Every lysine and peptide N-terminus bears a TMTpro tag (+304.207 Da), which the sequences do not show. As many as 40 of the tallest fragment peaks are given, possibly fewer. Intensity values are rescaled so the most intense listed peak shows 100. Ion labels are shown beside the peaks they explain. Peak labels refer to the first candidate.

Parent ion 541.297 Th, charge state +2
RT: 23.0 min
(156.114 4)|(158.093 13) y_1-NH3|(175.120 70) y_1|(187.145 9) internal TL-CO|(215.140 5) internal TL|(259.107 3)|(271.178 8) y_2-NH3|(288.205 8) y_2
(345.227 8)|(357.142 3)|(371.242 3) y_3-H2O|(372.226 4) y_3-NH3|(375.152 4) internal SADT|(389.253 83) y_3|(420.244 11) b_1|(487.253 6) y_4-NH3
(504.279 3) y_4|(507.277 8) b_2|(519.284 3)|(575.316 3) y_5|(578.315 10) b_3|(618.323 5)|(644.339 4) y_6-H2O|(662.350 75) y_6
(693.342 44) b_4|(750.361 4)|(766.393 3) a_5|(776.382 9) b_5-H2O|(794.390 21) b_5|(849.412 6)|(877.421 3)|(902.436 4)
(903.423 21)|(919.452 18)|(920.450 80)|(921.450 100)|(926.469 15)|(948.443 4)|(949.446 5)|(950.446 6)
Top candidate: DSADTLR (high, 99%)
PTMs: only the fixed ones
Formula: C38[13C]7H77N11[15N]2O17
Share of listed intensity explained: 58%
Backbone bonds with an ion: 6 of 6
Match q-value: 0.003
Neutral mass: 1080.579 Da
Order not fixed by the main ion series: none

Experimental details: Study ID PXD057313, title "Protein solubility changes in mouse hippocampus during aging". In terms of species, the sample is from Mus musculus. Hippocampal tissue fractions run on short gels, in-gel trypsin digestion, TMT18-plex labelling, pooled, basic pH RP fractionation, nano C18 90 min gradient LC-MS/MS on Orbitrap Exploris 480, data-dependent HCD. Experimental condition: run type: fraction series; material: hippocampus; fraction: 15. The digesting enzyme was trypsin. Acquired on Orbitrap Exploris 480 with HCD.